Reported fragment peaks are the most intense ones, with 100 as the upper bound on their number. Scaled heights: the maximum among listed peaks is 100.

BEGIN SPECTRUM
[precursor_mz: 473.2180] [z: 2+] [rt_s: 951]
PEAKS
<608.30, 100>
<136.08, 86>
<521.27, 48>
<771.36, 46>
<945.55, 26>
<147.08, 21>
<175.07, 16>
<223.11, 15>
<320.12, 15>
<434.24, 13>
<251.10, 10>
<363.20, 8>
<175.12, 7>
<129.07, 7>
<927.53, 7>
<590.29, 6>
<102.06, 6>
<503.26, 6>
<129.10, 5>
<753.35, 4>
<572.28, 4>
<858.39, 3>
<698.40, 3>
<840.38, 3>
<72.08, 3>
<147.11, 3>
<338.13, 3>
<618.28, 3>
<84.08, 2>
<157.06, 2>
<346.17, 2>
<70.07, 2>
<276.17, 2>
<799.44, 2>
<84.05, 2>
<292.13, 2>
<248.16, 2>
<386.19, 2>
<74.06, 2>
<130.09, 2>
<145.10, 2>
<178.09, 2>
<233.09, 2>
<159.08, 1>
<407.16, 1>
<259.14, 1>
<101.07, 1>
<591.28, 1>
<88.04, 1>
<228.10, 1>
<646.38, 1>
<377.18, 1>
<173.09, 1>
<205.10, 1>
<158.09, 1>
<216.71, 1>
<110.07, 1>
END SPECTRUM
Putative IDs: {"SSYSSASTR": "99%"}
Modified residues: none | Elemental formula: C37H60N12O17 | Calculated monoisotopic mass: 944.4199 Da | Error: +1.6 ppm | Explained intensity: 82% | Source protein: Golgin subfamily A member 3 (GOLGA3, Q08378) | Organism: Homo sapiens | Neutral mass: 944.421 Da | Order not fixed by the main ion series: none
Peak labels:
| m/z | ion |
|---|---|
| 175.12 | y1 |
| 276.17 | y2 |
| 363.20 | y3 |
| 434.24 | y4 |
| 521.27 | y5 |
| 608.30 | y6 |
| 771.36 | y7 |
| 386.19 | y7²⁺ |
| 858.39 | y8 |
| 175.07 | b2 |
| 338.13 | b3 |
| 158.09 | y1-NH3 |
| 259.14 | y2-NH3 |
| 346.17 | y3-NH3 |
| 503.26 | y5-H2O |
| 590.29 | y6-H2O |
| 753.35 | y7-H2O |
| 377.18 | y7-H2O²⁺ |
| 840.38 | y8-H2O |
| 157.06 | b2-H2O |
| 320.12 | b3-H2O |
| 407.16 | b4-H2O |
| 147.08 | a2 |
| 159.08 | SA internal |
| 223.11 | SY-CO internal |
| 233.09 | SY-H2O internal |
| 251.10 | SY internal |
| 74.06 | imm(T) |
| 136.08 | imm(Y) |

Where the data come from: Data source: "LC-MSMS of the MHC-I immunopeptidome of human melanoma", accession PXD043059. The biological source of the sample is Homo sapiens. Experimental condition: extract: MHC class I immunoprecipitated peptides. Prep note: protease digestion skipped. Which instrument? orbitrap.